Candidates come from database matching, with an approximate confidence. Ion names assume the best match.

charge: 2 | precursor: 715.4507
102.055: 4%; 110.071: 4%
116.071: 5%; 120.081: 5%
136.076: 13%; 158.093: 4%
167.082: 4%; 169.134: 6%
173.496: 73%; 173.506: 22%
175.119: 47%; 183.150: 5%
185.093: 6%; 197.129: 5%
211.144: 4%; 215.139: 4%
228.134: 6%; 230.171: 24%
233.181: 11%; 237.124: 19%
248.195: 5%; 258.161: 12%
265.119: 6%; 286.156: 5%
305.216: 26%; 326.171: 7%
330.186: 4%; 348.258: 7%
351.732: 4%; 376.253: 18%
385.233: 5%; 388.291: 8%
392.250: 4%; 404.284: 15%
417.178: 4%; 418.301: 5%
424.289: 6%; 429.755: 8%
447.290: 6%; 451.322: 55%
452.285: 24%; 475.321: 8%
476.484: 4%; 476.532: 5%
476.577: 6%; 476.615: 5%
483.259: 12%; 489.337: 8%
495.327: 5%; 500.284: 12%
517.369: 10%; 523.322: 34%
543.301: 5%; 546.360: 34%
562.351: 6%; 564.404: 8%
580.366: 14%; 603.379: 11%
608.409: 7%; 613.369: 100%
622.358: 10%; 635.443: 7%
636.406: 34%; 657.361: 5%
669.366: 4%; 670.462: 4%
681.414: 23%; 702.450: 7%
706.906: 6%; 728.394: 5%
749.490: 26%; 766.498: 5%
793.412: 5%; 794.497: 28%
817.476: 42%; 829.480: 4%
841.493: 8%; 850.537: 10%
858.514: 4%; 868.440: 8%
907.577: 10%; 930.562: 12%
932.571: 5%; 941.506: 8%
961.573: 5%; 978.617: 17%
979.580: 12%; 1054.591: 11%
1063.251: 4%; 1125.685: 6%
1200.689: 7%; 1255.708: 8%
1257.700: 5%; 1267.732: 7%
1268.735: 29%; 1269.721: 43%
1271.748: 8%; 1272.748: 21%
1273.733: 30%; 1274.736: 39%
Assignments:
102.055 imm(E)
120.081 imm(F)
305.216 tag ion
424.289 a1
451.322 y1
452.285 b1
495.327 a2
523.322 b2
562.351 y2-H2O
580.366 y2
608.409 a3
636.406 b3
681.414 y3
749.490 b4
794.497 y4
850.537 b5
907.577 y5
961.573 b6-H2O
978.617 y6
979.580 b6
Proposed sequence: [TMTpro]-FAILTEK[TMTpro]
Posterior probability: 0.99
Formula: C55[13C]14H114N10[15N]4O17 | Bonds covered: 6 of 6 | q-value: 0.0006 | Residues the ladder does not order: none

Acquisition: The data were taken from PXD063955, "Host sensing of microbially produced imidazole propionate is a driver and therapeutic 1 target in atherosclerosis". The biological material was derived from Mus musculus. The protease here was trypsin. Spectra were recorded on Orbitrap Fusion using HCD fragmentation.